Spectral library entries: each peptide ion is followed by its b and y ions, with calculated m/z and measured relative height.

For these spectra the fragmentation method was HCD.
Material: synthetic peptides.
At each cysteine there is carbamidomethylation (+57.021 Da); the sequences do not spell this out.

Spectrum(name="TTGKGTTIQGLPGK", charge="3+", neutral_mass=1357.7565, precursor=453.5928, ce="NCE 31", peakList=[(147.113,0.07,"y1"),(203.103,0.08,"b2"),(204.134,0.11,"y2"),(300.179,0.03,"y6++"),(301.187,1.00,"y3"),(324.172,0.02,"b7++"),(388.219,0.03,"b4"),(414.271,0.04,"y4"),(445.241,0.06,"b5"),(471.293,0.27,"y5"),(546.288,0.05,"b6"),(550.327,0.01,"y11++"),(578.838,0.06,"y12++"),(599.351,0.21,"y6"),(647.336,0.31,"b7"),(712.435,0.03,"y7"),(760.420,0.07,"b8"),(945.500,0.01,"b10"),(971.552,0.04,"y10")])

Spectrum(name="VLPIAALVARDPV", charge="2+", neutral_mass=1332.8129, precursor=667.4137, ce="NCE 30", peakList=[(118.086,0.05,"y1"),(213.160,0.16,"b2"),(215.139,0.31,"y2"),(310.213,0.06,"b3"),(330.166,0.08,"y3"),(486.267,0.18,"y4"),(494.334,0.03,"b5"),(557.304,0.38,"y5"),(561.338,0.97,"y11++"),(565.371,0.14,"b6"),(656.373,0.58,"y6"),(678.455,0.06,"b7"),(769.457,0.45,"y7"),(840.494,0.44,"y8"),(911.531,1.00,"y9"),(1004.661,0.03,"b10"),(1024.615,0.12,"y10"),(1119.688,0.09,"b11"),(1121.668,0.42,"y11")])

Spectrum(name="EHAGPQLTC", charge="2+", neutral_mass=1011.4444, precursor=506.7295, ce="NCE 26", peakList=[(179.048,1.00,"y1"),(267.109,0.09,"b2"),(280.096,0.77,"y2"),(367.185,0.11,"b7++"),(393.180,0.10,"y3"),(417.709,0.10,"b8++"),(620.279,0.34,"b6"),(733.363,0.68,"b7"),(834.410,0.38,"b8")])

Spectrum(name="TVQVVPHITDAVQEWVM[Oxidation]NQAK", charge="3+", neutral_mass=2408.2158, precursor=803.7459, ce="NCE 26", peakList=[(147.113,0.14,"y1"),(201.123,0.69,"b2"),(218.150,0.17,"y2"),(329.182,0.45,"b3"),(353.681,0.07,"y6++"),(428.250,0.34,"b4"),(446.721,0.28,"y7++"),(460.251,0.34,"y4"),(527.319,0.14,"b5"),(545.798,0.07,"b10++"),(575.271,0.21,"y9++"),(581.317,0.24,"b11++"),(607.287,0.69,"y5"),(624.806,0.03,"y10++"),(630.851,0.14,"b12++"),(660.324,0.03,"y11++"),(694.880,0.17,"b13++"),(706.355,1.00,"y6"),(759.402,0.24,"b14++"),(852.441,0.10,"b15++"),(874.515,0.07,"b8"),(892.435,0.93,"y7"),(893.433,0.52,"y15++"),(941.959,0.69,"y16++"),(991.494,0.45,"y17++"),(1021.477,0.79,"y8"),(1032.515,0.10,"b18++"),(1041.028,0.34,"y18++"),(1090.589,0.14,"b10"),(1096.544,0.59,"b19++"),(1105.057,0.38,"y19++"),(1132.062,0.07,"b20++"),(1149.536,0.45,"y9"),(1154.591,0.03,"y20++"),(1161.626,0.41,"b11"),(1248.604,0.07,"y10"),(1260.695,0.55,"b12"),(1388.753,0.10,"b13"),(1517.796,0.14,"b14"),(1535.716,0.10,"y13"),(1648.800,0.03,"y14")])

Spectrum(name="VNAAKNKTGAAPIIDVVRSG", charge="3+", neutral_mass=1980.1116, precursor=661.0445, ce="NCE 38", peakList=[(163.071,0.01,"y2"),(214.119,0.45,"b2"),(285.156,0.27,"b3"),(319.172,0.08,"y3"),(356.193,0.05,"b4"),(418.241,0.15,"y4"),(478.282,0.06,"y9++"),(484.288,0.02,"b5"),(517.309,0.65,"y5"),(562.315,0.01,"b12++"),(598.331,0.05,"b6"),(632.336,0.68,"y6"),(692.401,0.02,"y14++"),(745.420,1.00,"y7"),(813.470,0.10,"y16++"),(858.504,0.35,"y8"),(884.495,0.02,"b9"),(955.557,0.77,"y9"),(1026.569,0.16,"b11"),(1097.631,0.04,"y11"),(1154.653,0.15,"y12"),(1255.700,0.09,"y13"),(1383.795,0.02,"y14"),(1497.838,0.02,"y15")])

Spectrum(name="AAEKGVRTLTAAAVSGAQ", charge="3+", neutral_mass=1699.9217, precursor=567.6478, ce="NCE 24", peakList=[(143.081,0.02,"b2"),(147.076,1.00,"y1"),(218.114,0.16,"y2"),(272.124,0.01,"b3"),(275.135,0.08,"y3"),(362.167,0.12,"y4"),(461.235,0.01,"y5"),(549.817,0.03,"b11++"),(556.309,0.02,"b6"),(585.336,0.11,"b12++"),(620.854,0.50,"b13++"),(670.388,0.34,"b14++"),(713.904,0.16,"b15++"),(742.415,0.33,"b16++"),(777.934,0.35,"b17++"),(1240.701,0.02,"b13")])

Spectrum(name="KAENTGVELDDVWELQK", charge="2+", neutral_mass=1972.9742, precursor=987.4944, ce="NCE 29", peakList=[(147.113,0.25,"y1"),(275.171,0.62,"y2"),(329.182,0.38,"b3"),(388.255,1.00,"y3"),(443.225,0.12,"b4"),(517.298,0.62,"y4"),(544.273,0.25,"b5"),(586.775,0.12,"b11++"),(700.362,0.62,"b7"),(703.377,0.75,"y5"),(729.349,0.25,"b13++"),(793.870,0.25,"b14++"),(802.446,0.50,"y6"),(829.405,0.38,"b8"),(917.473,0.38,"y7"),(942.489,0.25,"b9"),(1032.500,0.50,"y8"),(1057.516,0.38,"b10"),(1145.584,0.50,"y9"),(1172.543,0.62,"b11"),(1271.611,1.00,"b12"),(1274.626,1.00,"y10"),(1373.695,0.25,"y11"),(1430.716,0.62,"y12"),(1457.691,0.38,"b13"),(1531.764,0.25,"y13"),(1586.733,0.38,"b14"),(1645.807,0.25,"y14"),(1699.817,0.38,"b15")])

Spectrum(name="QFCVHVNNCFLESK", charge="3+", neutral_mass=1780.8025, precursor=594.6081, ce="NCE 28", peakList=[(147.113,0.24,"y1"),(234.145,1.00,"y2"),(238.639,0.02,"y4++"),(276.134,0.11,"b2"),(312.174,0.02,"y5++"),(336.650,0.02,"b5++"),(363.187,0.38,"y3"),(392.189,0.10,"y6++"),(476.271,0.68,"y4"),(500.227,0.11,"b8++"),(535.233,0.02,"b4"),(555.766,0.03,"y9++"),(580.242,0.03,"b9++"),(623.340,0.71,"y5"),(624.296,0.45,"y10++"),(673.830,0.30,"y11++"),(753.845,0.85,"y12++"),(783.371,0.32,"y6"),(827.379,0.30,"y13++"),(897.413,0.29,"y7"),(1011.456,0.38,"y8"),(1110.525,0.19,"y9")])

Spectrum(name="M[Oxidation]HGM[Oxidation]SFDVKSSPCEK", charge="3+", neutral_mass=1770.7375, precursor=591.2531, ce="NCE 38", peakList=[(147.113,0.13,"y1"),(276.155,0.11,"y2"),(285.102,0.25,"b2"),(342.123,0.12,"b3"),(418.203,0.19,"y7++"),(436.186,0.14,"y3"),(467.737,0.11,"y8++"),(489.158,0.07,"b4"),(533.239,0.77,"y4"),(576.190,0.08,"b5"),(598.784,0.03,"y10++"),(620.271,0.26,"y5"),(642.300,0.02,"y11++"),(707.303,1.00,"y6"),(723.259,0.01,"b6"),(744.329,0.04,"y13++"),(835.398,0.29,"y7"),(838.286,0.14,"b7"),(934.466,0.07,"y8"),(937.354,0.03,"b8"),(1049.493,0.06,"y9"),(1283.594,0.01,"y11")])

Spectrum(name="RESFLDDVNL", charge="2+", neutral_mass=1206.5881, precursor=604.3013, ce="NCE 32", peakList=[(132.102,0.08,"y1"),(246.145,0.14,"y2"),(286.151,0.01,"b2"),(317.171,0.01,"b5++"),(373.183,0.02,"b3"),(432.198,0.01,"b7++"),(520.251,0.13,"b4"),(633.336,0.13,"b5"),(748.362,0.15,"b6"),(863.389,1.00,"b7"),(962.458,0.19,"b8"),(1076.501,0.08,"b9")])

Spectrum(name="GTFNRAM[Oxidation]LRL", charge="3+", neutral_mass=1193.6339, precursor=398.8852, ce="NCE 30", peakList=[(132.102,0.04,"y1"),(159.076,0.13,"b2"),(288.203,0.03,"y2"),(388.234,0.07,"y6++"),(401.287,0.05,"y3"),(445.255,0.58,"y7++"),(518.790,1.00,"y8++"),(548.323,0.03,"y4"),(619.360,0.04,"y5")])